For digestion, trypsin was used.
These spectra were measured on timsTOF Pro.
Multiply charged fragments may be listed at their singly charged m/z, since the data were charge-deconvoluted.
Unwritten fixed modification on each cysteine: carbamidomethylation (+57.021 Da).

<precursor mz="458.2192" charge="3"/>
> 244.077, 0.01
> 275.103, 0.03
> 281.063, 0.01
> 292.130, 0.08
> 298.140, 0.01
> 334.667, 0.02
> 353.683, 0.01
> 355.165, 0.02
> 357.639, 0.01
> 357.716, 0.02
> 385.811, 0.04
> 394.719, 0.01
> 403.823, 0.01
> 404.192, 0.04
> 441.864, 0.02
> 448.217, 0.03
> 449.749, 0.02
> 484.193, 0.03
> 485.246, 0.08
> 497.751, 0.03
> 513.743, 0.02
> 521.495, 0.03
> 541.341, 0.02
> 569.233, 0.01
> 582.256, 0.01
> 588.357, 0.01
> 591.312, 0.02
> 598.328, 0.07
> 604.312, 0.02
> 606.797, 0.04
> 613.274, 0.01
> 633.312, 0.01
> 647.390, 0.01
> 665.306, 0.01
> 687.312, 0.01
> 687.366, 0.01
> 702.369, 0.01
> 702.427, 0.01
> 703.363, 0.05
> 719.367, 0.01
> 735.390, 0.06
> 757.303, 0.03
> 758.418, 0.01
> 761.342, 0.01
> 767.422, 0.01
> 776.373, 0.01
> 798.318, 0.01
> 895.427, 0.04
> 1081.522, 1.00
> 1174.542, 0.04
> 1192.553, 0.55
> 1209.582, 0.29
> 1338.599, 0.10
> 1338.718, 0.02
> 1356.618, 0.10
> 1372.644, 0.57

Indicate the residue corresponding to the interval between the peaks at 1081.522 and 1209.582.
Here the gap is 128.060, a match for glutamine (Q) with its residue mass of 128.059.

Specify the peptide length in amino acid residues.
Number of residues: 10.

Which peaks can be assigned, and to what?
y8+ at 1081.522; parent+ at 1372.644; y9-NH3+ at 1192.553; y9+ at 1209.582; y3+ at 485.246; b2+ at 292.130; y4+ at 598.328; y5+ at 735.390; y6+ at 895.427; b2-NH3+ at 275.103; b6-H2O+ at 757.303; y7++ at 497.751; y6++ at 448.217; SVCH internal at 484.193

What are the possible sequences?
YQSVCHLYFR (near certain)

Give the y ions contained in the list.
y3, y4, y5, y6, y7, y8 and y9.

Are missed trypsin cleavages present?
Missed sites: 0.